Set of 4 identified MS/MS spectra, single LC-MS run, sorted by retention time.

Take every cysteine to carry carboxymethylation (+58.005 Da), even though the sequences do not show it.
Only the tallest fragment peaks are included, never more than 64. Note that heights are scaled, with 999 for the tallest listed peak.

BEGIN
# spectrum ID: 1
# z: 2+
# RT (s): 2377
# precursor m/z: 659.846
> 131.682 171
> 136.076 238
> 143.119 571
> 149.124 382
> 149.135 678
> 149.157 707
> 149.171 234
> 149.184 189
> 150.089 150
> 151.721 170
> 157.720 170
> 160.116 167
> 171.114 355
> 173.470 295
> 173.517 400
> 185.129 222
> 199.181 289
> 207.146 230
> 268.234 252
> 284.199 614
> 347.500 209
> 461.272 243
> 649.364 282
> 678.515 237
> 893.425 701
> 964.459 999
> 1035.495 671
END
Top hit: GILAADESTGSIGK - 0.90
Peaks accounted for:
a2: 143.119
b2: 171.114
int. LA: 185.129
b3: 284.199
y5: 461.272
y7: 649.364
y9: 893.425
y10: 964.459
y11: 1035.495

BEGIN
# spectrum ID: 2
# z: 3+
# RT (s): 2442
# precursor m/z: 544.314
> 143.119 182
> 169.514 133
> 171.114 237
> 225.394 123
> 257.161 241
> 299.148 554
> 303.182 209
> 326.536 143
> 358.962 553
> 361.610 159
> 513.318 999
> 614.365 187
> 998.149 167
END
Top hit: AVLKFASATGATPIAGR - 0.90
Peaks accounted for:
a2: 143.119
b2: 171.114
y5^2: 257.161
y3: 303.182
y5: 513.318
y6: 614.365

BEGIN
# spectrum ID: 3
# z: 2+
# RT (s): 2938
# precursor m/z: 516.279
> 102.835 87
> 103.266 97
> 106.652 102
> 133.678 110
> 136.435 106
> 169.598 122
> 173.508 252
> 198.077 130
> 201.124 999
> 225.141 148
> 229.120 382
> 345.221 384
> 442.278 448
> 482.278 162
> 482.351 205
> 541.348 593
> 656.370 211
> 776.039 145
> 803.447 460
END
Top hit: VEFDVPIGR - 0.99
Peaks accounted for:
a2: 201.124
b2: 229.120
y3: 345.221
y4: 442.278
y5: 541.348
y6: 656.370
y7: 803.447

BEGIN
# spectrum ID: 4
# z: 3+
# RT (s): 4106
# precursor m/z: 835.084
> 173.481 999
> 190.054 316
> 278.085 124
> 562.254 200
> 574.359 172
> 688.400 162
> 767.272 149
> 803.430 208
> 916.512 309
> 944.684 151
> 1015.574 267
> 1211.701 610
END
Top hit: [+42.0106]-M[+15.9949]DPYSDVIANQPVVIDNGSGLIK - 0.90
Peaks accounted for:
b1: 190.054
int. PYSDV: 562.254
y6: 574.359
y7: 688.400
y8: 803.430
y9: 916.512
y10: 1015.574
y12: 1211.701

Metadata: The biological source of the sample is Mytilus edulis. Cleavage enzyme: trypsin. Recorded on Orbitrap Fusion.